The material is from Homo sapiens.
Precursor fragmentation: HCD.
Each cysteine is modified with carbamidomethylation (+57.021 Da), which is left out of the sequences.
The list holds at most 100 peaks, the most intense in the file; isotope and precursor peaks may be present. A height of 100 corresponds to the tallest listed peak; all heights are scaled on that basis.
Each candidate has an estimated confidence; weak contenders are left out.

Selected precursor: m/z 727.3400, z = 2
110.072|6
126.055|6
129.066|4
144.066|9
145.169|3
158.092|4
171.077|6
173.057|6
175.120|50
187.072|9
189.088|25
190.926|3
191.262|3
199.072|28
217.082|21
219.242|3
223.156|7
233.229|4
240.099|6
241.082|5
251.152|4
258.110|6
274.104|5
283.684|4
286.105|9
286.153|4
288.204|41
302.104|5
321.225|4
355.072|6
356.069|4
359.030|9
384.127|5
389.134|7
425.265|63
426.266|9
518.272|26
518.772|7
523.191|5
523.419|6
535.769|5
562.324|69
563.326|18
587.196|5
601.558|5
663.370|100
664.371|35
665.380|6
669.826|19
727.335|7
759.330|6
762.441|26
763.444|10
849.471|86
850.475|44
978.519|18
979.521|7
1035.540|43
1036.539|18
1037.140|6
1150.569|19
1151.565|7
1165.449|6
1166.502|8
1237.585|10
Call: DTSDGESVTHHIR (99%)
Modifications: none | Formula: C58H92N20O24 | Monoisotopic mass: 1452.6593 Da | Mass error: +4.2 ppm | Matched intensity: 86%
Interpreted peaks:
* 175.120 = y1
* 288.204 = y2
* 425.265 = y3
* 562.324 = y4
* 663.370 = y5
* 762.441 = y6
* 849.471 = y7
* 978.519 = y8
* 1035.540 = y9
* 518.272 = y9(2+)
* 1150.569 = y10
* 1237.585 = y11
* 669.826 = y12(2+)
* 217.082 = b2
* 158.092 = y1-NH3
* 199.072 = b2-H2O
* 286.105 = b3-H2O
* 587.196 = b6-H2O
* 189.088 = a2
* 727.335 = p(2+)
* 173.057 = DG internal
* 187.072 = GE internal
* 223.156 = HI-CO internal
* 251.152 = HI internal
* 274.104 = GES internal
* 389.134 = SDGE internal
* 110.072 = imm. H
* 426.266 = y3 13C
* 518.772 = y9(2+) 13C
* 563.326 = y4 13C
* 664.371 = y5 13C
* 665.380 = y5 13C2
* 763.444 = y6 13C
* 850.475 = y7 13C
* 979.521 = y8 13C
* 1036.539 = y9 13C
* 1151.565 = y10 13C